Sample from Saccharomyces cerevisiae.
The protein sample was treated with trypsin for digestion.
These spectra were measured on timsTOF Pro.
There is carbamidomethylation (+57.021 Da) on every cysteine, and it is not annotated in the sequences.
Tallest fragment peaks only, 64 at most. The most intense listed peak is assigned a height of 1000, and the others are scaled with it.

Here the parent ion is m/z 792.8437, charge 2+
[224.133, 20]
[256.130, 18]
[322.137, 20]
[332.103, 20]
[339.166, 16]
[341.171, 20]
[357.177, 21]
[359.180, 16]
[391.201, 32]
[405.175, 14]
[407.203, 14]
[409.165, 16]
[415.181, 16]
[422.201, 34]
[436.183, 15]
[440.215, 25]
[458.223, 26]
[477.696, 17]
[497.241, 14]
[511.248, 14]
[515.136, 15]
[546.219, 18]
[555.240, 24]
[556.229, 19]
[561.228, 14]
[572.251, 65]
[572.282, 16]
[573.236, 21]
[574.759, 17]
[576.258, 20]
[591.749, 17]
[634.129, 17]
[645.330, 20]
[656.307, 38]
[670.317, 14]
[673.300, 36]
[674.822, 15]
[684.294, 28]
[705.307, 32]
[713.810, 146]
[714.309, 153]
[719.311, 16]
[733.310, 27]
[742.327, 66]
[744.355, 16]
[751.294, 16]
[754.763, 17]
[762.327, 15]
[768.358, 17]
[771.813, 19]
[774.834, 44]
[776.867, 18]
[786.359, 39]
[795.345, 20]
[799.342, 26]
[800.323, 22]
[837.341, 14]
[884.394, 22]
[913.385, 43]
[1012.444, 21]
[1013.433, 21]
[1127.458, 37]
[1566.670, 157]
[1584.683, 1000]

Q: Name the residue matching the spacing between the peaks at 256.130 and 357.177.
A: The observed gap, 101.047, agrees with the residue mass of threonine (T), 101.048.

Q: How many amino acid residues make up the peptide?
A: Length: 14 residues.

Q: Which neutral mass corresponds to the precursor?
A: 1583.673 Da, the result of (m/z minus 1.00728) times 2.

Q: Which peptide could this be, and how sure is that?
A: TGPTTDVNDNYEMK (0.99)

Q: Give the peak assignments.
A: 256.130 -> b3; 339.166 -> b4-H2O; 357.177 -> b4; 407.203 -> y3; 415.181 -> int PTTD; 440.215 -> b5-H2O; 458.223 -> b5; 555.240 -> b6-H2O; 684.294 -> y5; 705.307 -> y12-NH3 2+; 713.810 -> y12 2+; 714.309 -> y12 2+ iso1; 733.310 -> y13-H2O 2+; 742.327 -> y13 2+; 768.358 -> b8-H2O; 786.359 -> b8; 799.342 -> y6; 913.385 -> y7; 1012.444 -> y8; 1127.458 -> y9; 1584.683 -> parent

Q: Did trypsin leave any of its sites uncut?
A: None.